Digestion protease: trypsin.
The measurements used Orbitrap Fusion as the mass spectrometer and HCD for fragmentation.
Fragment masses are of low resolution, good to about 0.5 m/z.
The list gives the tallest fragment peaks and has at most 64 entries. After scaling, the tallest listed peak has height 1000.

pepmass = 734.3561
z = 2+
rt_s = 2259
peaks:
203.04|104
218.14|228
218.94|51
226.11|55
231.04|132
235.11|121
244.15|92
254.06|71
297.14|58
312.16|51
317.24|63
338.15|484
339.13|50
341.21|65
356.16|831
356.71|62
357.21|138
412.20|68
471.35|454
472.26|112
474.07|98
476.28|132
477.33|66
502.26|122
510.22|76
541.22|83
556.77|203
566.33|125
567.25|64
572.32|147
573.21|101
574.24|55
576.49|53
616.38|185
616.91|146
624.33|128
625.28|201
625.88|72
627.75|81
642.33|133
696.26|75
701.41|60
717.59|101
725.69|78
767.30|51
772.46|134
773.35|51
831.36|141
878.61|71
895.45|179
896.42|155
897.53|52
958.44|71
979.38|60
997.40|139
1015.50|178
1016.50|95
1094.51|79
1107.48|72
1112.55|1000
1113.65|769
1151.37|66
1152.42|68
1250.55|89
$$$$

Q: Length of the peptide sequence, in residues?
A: The peptide has 14 residues.

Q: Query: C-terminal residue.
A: Residue: lysine (K).

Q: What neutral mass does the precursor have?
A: Evaluating 2 × (m/z − 1.00728) gives 1466.698 Da.

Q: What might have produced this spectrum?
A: SMHPGWAETPGVAK
Estimated probability: 99%

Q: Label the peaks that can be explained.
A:
| m/z | ion |
|---|---|
| 218.14 | y2 |
| 317.24 | y3 |
| 338.15 | b3-H2O |
| 356.16 | b3 |
| 471.35 | y5 |
| 472.26 | y5 iso1 |
| 510.22 | b5 |
| 556.77 | y11(2+) |
| 572.32 | y6 |
| 616.38 | y12-H2O(2+) |
| 625.28 | y12(2+) |
| 696.26 | b6 |
| 701.41 | y7 |
| 767.30 | b7 |
| 772.46 | y8 |
| 773.35 | y8 iso1 |
| 958.44 | y9 |
| 979.38 | b9-H2O |
| 997.40 | b9 |
| 1015.50 | y10 |
| 1016.50 | y10 iso1 |
| 1112.55 | y11 |
| 1113.65 | y11 iso1 |
| 1151.37 | b11 |
| 1250.55 | b12 |

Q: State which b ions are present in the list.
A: b3, b5, b6, b7, b9, b11 and b12.

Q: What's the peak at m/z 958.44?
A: The peak at m/z 958.44 is assigned to y9, which represents the last 9 residues (WAETPGVAK), charge 1+.

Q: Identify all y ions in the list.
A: y2, y3, y5, y6, y7, y8, y9, y10, y11 and y12.